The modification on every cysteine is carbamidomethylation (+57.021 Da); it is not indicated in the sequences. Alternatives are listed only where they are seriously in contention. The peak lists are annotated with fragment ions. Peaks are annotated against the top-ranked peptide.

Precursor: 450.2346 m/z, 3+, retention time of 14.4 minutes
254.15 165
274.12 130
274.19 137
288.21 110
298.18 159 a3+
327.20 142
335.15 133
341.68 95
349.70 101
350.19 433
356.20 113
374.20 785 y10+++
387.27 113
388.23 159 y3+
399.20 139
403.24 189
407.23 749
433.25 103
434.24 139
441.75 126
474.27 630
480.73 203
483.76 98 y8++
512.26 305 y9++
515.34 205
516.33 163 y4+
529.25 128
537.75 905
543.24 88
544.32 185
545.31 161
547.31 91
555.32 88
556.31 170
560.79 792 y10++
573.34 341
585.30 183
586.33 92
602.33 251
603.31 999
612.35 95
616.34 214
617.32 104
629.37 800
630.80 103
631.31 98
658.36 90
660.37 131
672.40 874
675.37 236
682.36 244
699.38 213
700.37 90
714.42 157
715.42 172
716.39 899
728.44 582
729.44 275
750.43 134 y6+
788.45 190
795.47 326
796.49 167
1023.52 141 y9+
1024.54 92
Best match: IDPGSESFKVNR
ID confidence: strong
Other candidates: n/a
PTMs: none
Elemental formula: C58H93N17O20
Mass error: +2.7 ppm
Matched intensity: 16%
Cleavages seen: 6 of 11
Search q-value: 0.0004
Source protein: Acetyl-CoA carboxylase carboxyltransferase (accB, Q9FAF6)
Location: 8-19
Precursor neutral mass: 1347.682 Da
Stretches of unproven order: I1-D2, S5-E6, S7-F8, V10-R12

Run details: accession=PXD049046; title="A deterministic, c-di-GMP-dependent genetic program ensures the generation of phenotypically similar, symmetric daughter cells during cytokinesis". The sample originates from Myxococcus xanthus. Experimental condition: material: cells; treatment: biotin 100 µM and cephalexin 35 µg/ml; time: 4 h; medium: 1% CTT liquid medium; extract: streptavidin enrichment of biotinylated proteins, on-bead tryptic digest. Proteins were cut into peptides with trypsin. How were the spectra acquired? On Orbitrap Exploris 480, using HCD.